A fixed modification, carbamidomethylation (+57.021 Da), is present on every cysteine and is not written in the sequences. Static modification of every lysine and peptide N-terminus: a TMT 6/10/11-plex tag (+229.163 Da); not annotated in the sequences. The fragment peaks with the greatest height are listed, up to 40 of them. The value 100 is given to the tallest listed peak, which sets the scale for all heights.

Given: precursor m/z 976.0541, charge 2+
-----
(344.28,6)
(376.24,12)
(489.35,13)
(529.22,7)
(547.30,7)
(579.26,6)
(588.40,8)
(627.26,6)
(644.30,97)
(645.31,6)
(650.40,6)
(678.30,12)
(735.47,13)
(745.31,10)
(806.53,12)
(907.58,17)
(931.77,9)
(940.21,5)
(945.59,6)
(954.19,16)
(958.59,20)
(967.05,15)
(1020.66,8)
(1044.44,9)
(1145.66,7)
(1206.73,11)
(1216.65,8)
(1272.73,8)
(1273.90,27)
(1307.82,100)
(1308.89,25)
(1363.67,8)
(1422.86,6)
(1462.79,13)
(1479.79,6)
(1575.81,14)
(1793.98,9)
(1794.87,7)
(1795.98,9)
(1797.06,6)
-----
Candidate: NQGN[Deamidated]TWLTAFVLK
Probability correct: 0.99
PTMs: deamidation on N4 | Calculated mass: 1950.0980 Da | Precursor mass error: -2.3 ppm | Intensity explained: 74% | Cleavages seen: 12 of 12 | Order not fixed by the main ion series: none
Fragment assignments:
-----
(344.28,6) = b1
(376.24,12) = y1
(489.35,13) = y2
(529.22,7) = b3
(547.30,7) = ?
(579.26,6) = ?
(588.40,8) = y3
(627.26,6) = b4-NH3
(644.30,97) = b4
(645.31,6) = b4 isotope
(650.40,6) = ?
(678.30,12) = ?
(735.47,13) = y4
(745.31,10) = b5
(806.53,12) = y5
(907.58,17) = y6
(931.77,9) = ?
(940.21,5) = ?
(945.59,6) = ?
(954.19,16) = ?
(958.59,20) = ?
(967.05,15) = p-H2O(2+)
(1020.66,8) = y7
(1044.44,9) = b7
(1145.66,7) = b8
(1206.73,11) = y8
(1216.65,8) = b9
(1272.73,8) = ?
(1273.90,27) = ?
(1307.82,100) = y9
(1308.89,25) = y9 isotope
(1363.67,8) = b10
(1422.86,6) = y10
(1462.79,13) = b11
(1479.79,6) = y11
(1575.81,14) = b12
(1793.98,9) = ?
(1794.87,7) = ?
(1795.98,9) = ?
(1797.06,6) = ?
-----

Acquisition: The biological source of the sample is Homo sapiens. Sample conditions: material: bronchoalveolar lavage fluid supernatant; mixed groups: active TB pretreatment and end of treatment in one TMT set; extract: albumin and IgG depleted, C18 StageTip fractionated peptides; fraction: fraction 8. Digestion protease: trypsin. These are CID spectra acquired on Orbitrap Fusion Lumos. The fragment scans are low resolution (about ±0.5 m/z).